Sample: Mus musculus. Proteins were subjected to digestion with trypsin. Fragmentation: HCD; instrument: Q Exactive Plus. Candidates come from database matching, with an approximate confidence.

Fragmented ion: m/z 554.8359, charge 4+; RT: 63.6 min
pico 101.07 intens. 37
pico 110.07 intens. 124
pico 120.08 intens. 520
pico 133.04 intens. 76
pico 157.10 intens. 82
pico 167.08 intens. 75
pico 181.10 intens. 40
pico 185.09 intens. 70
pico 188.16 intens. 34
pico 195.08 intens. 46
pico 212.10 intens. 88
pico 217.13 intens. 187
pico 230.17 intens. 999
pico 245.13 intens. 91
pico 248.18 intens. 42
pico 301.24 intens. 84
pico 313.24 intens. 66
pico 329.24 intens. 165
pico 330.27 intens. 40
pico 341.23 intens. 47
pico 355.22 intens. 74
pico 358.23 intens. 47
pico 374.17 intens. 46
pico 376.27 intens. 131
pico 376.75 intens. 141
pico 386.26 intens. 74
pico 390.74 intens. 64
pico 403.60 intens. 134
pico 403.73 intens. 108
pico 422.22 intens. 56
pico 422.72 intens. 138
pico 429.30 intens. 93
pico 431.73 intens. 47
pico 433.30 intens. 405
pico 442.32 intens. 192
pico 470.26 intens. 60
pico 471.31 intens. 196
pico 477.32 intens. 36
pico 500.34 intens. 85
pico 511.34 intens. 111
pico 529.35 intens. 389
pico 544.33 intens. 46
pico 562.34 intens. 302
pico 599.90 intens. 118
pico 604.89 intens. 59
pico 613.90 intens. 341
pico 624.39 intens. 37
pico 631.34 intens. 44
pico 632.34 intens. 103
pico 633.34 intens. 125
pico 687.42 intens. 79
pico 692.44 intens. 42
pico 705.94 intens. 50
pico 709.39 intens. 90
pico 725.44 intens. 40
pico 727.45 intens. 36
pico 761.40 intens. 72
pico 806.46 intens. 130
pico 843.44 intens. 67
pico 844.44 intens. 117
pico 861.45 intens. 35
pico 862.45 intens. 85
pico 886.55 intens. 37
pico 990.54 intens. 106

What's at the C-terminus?
Residue: lysine (K).

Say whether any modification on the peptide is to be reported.
Yes - a TMT 6/10/11-plex tag on the N-terminus, a TMT 6/10/11-plex tag on K8 and a TMT 6/10/11-plex tag on K15.

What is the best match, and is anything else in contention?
{"[TMT6plex]-VLSPTAAK[TMT6plex]PSPFEGK[TMT6plex]": "99%"}

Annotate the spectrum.
immonium F = 120.08; internal SP-CO = 157.10; internal SP-H2O = 167.08; internal SP = 185.09; internal PF-CO = 217.13; tag ion = 230.17; internal PF = 245.13; a1 = 301.24; b1 = 329.24; internal PFE = 374.17; y1 = 376.27; y5^2+ = 403.73; internal AK[TMT6plex] = 429.30; y2 = 433.30; b2 = 442.32; internal AAK[TMT6plex] = 500.34; b3-H2O = 511.34; b3 = 529.35; y3-H2O = 544.33; y3 = 562.34; b8-H2O^2+ = 604.89; b8^2+ = 613.90; b10^2+ = 705.94; b5 = 727.45; y5 = 806.46; y7 = 990.54

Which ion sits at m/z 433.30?
At m/z 433.30 the ion is y2, which denotes the last 2 residues (GK), charge 1+.

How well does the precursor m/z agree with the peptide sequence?
The error is -1.8 ppm relative to the theoretical m/z of 554.8369.

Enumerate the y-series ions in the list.
y1, y2, y3, y5 and y7.